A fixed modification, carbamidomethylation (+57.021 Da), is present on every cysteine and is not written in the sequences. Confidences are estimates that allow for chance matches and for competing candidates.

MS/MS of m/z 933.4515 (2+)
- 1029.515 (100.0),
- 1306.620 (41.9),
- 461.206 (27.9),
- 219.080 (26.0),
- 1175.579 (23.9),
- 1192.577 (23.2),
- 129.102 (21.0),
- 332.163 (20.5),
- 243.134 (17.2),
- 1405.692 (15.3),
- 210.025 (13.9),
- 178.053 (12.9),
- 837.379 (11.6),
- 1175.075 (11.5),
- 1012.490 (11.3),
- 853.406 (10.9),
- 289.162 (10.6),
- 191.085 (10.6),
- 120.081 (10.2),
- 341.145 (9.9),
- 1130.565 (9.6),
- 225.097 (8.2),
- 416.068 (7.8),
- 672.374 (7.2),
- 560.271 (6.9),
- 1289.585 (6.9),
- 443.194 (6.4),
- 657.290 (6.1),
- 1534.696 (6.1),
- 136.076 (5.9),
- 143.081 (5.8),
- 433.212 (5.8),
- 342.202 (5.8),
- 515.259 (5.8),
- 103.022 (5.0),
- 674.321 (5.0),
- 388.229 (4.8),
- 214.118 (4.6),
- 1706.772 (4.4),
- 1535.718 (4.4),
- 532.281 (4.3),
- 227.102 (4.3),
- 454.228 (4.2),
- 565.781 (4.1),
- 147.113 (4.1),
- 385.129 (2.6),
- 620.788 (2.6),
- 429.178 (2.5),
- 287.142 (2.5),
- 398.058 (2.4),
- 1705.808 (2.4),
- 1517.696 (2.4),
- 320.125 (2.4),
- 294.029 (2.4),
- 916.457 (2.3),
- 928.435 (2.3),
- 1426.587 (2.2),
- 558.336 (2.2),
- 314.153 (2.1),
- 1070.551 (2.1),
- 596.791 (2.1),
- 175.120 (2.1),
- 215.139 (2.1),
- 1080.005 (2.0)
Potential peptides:
1) SMLEVNYPMENGIVRN (99%)
Formula: C79H128N22O26S2 | Matched intensity: 65% | Cleavages seen: 10 of 15 | Protein match: Actin-related protein 2 (ACTR2, P61160) | Residues: 66-81 | Observed mass: 1864.888 Da | Residues the ladder does not order: S1-M2, P8-E10, G12-I13, R15-N16
Peaks accounted for: y9 1029.515; y11 1306.620; b4 461.206; b2 219.080; y10 1192.577; b3 332.163; internal LE 243.134; y12 1405.692; b7 837.379; y9-NH3 1012.490; y2 289.162; a2 191.085; y6 672.374; b5 560.271; y11-NH3 1289.585; b4-H2O 443.194; b6-NH3 657.290; Y immonium 136.076; a4 433.212; internal LEV 342.202; y9++ 515.259; b6 674.321; y3 388.229; internal VN 214.118; a5 532.281; y13-NH3 1517.696; y5 558.336; b3-H2O 314.153; y10++ 596.791; internal LE-CO 215.139

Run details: Sample species: Homo sapiens. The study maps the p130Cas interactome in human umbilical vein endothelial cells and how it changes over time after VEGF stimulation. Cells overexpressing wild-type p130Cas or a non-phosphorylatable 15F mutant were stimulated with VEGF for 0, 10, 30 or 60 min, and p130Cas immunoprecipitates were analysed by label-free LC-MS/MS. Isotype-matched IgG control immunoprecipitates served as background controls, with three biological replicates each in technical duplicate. Sample conditions: strain: HUVEC; material: endothelial cell lysate immunoprecipitate; method: nanoLC-MS/MS Q Exactive, label-free DDA. Fragmentation was done with HCD.